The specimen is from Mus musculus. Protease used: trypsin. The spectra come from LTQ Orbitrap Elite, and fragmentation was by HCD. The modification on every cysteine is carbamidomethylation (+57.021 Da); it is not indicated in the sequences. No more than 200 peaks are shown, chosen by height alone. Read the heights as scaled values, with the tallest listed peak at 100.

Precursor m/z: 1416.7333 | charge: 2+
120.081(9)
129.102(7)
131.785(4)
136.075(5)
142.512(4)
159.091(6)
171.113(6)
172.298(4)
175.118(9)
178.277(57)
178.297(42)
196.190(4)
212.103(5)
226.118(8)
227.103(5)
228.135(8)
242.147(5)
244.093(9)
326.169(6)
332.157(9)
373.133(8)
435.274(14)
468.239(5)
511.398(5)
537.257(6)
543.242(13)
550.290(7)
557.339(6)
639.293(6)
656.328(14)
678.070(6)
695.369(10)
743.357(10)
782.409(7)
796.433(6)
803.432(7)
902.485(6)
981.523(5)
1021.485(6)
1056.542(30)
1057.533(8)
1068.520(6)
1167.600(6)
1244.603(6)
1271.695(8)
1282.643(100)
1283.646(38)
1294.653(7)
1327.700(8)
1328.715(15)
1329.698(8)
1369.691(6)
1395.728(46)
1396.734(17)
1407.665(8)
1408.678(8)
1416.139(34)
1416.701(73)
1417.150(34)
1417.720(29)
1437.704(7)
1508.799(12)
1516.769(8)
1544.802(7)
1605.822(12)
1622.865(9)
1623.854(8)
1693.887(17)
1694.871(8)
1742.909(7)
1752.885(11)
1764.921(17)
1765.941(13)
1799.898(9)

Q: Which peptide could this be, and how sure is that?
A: AVEENISPEVAANILPEPYFVDFLR
Est. probability: 99%

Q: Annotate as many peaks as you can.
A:
imm. F	120.08
imm. Y	136.08
b2	171.11
y1	175.12
int PE	227.10
int NI	228.14
int VAA	242.15
int EN	244.09
int PEV	326.17
int EEN	373.13
y3	435.27
b5	543.24
y4	550.29
b6-NH3	639.29
b6	656.33
b7	743.36
y6	796.43
y13-NH3++	803.43
y8	1056.54
b10	1068.52
y9-H2O	1167.60
y10	1282.64
y10 isotope	1283.65
y11	1395.73
y11 isotope	1396.73
b14	1437.70
y12	1508.80
y13-NH3	1605.82
y13	1622.87
y13 isotope	1623.85
y14	1693.89
y15	1764.92

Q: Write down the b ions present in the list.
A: b2, b5, b6, b7, b10 and b14.

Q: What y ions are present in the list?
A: y1, y3, y4, y6, y8, y10, y11, y12, y13, y14 and y15.